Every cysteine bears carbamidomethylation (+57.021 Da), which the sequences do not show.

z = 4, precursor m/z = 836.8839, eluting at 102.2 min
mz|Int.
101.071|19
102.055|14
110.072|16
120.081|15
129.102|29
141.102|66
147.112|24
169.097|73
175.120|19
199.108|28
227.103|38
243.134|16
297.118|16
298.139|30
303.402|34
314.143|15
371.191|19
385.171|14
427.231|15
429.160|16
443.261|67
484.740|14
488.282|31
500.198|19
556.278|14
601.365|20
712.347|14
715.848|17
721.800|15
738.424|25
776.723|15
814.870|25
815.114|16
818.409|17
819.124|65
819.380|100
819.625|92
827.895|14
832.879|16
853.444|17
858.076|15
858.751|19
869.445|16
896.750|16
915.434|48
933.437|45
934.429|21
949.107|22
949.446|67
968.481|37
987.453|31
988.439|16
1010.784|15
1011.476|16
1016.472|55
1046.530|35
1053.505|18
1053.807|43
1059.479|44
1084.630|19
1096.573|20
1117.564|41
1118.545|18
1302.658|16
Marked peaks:
- 175.120: y1
- 488.282: y4
- 601.365: y5
- 738.424: y6
- 853.444: y7
- 427.231: y7 2+
- 968.481: y8
- 484.740: y8 2+
- 1096.573: y9
- 776.723: y19 3+
- 858.076: y21 3+
- 915.434: y23 3+
- 949.107: y24 3+
- 987.453: y25 3+
- 1016.472: y26 3+
- 1059.479: y27 3+
- 819.124: y28 4+
- 169.097: b2
- 298.139: b3
- 385.171: b4
- 500.198: b5
- 141.102: a2
- 429.160: internal PESD
- 101.071: immonium Q
- 102.055: immonium E
- 110.072: immonium H
- 120.081: immonium F
- 819.380: y28 4+ isotope
- 819.625: y28 4+ 2nd isotope
- 949.446: y24 3+ isotope
Possible sequences:
* APESDTGDEDQDQERDTVFLKDN[Deamidated]HLAIER - 98%
Modifications: deamidation on N23
Monoisotopic mass: 3343.5077 Da
Error: -0.3 ppm
Bond coverage: 15 of 28
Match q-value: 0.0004
Protein match: Band 4.1-like protein 1 (EPB41L1, Q9H4G0)
Protein positions: 575-603
Protein's organism: Homo sapiens
Stretches of unproven order: G7-D8, E9-D10, Q11-L20, A26-E28

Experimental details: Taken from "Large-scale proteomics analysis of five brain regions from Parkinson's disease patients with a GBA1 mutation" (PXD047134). The sample under study is from Homo sapiens. Recorded for this sample: material: brain tissue; clinical group: idiopathic Parkinson's disease. Protease: trypsin. Acquisition details: instrument Q Exactive HF, fragmentation HCD.